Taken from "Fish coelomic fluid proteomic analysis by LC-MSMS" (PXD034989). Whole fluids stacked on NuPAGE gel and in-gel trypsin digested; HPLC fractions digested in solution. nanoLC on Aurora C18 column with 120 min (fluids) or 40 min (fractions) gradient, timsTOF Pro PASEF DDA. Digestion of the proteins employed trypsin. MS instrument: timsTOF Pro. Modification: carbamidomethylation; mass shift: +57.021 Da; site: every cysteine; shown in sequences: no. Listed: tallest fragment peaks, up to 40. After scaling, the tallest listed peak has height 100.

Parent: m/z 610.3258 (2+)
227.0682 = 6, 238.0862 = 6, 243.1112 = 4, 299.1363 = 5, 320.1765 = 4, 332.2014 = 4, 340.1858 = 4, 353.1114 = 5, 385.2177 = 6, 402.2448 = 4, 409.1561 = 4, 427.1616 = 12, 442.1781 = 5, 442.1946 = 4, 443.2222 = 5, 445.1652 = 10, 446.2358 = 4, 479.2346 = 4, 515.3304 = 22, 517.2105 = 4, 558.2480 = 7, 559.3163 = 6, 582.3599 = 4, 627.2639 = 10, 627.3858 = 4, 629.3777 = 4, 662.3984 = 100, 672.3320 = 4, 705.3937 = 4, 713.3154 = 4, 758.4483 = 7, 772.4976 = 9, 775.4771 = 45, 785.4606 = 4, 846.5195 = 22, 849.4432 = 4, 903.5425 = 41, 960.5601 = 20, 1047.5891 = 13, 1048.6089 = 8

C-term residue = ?
Arginine, written R.

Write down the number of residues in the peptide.
12 residues.

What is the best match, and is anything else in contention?
#1 GDSGGALFLLNR: 99%

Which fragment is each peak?
385.2177 → y3-NH3
402.2448 → y3
427.1616 → b6-H2O
445.1652 → b6
515.3304 → y4
558.2480 → b7
662.3984 → y5
758.4483 → y6-NH3
775.4771 → y6
846.5195 → y7
903.5425 → y8
960.5601 → y9
1047.5891 → y10

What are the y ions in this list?
y3, y4, y5, y6, y7, y8, y9 and y10.

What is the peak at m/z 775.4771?
The ion at m/z 775.4771 is y6, corresponding to the last 6 residues (LFLLNR), charge 1+.